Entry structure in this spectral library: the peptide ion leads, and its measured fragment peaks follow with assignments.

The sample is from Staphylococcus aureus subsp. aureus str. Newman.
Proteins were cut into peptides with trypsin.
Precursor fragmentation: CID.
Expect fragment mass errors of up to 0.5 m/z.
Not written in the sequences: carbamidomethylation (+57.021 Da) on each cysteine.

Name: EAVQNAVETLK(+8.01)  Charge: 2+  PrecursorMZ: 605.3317
[201.05, 6%] [b2]
[228.09, 10%]
[254.16, 9%]
[268.23, 4%] [y2]
[282.09, 12%] [b3-H2O]
[300.19, 4%] [b3]
[368.34, 6%]
[369.30, 24%] [y3]
[410.34, 15%] [b4-H2O]
[428.38, 3%] [b4]
[438.35, 5%]
[446.88, 28%] [y8-H2O^2]
[455.76, 44%] [y8^2]
[480.36, 6%] [y4-H2O]
[487.81, 3%]
[496.63, 8%] [y9-H2O^2]
[497.41, 6%]
[498.34, 67%] [y4]
[505.28, 40%] [y9^2]
[507.40, 4%]
[512.34, 8%]
[524.31, 17%] [b5-H2O]
[525.33, 6%]
[542.31, 5%] [b5]
[543.40, 4%]
[550.45, 5%]
[569.71, 4%]
[574.27, 3%]
[578.55, 14%]
[579.61, 6%]
[582.65, 7%]
[583.51, 3%]
[587.54, 50%]
[588.52, 6%]
[593.23, 4%]
[595.42, 81%] [b6-H2O]
[596.49, 38%]
[597.43, 55%] [y5]
[649.44, 5%]
[667.75, 6%]
[668.50, 48%] [y6]
[672.51, 4%]
[677.33, 5%]
[694.35, 25%] [b7-H2O]
[695.30, 10%] [b7-H2O iso1]
[696.32, 8%]
[712.45, 6%] [b7]
[733.14, 4%]
[739.61, 8%]
[765.56, 7%] [y7-NH3]
[781.71, 8%]
[782.56, 100%] [y7]
[796.53, 8%]
[823.56, 5%]
[876.67, 4%]
[893.57, 14%] [y8-NH3]
[909.60, 5%]
[910.57, 55%] [y8]
[911.22, 4%]
[924.54, 4%] [b9-H2O]
[1009.70, 9%] [y9]
[1014.71, 6%]
[1019.71, 12%]
[1037.63, 7%] [b10-H2O]
Match confidence: 99%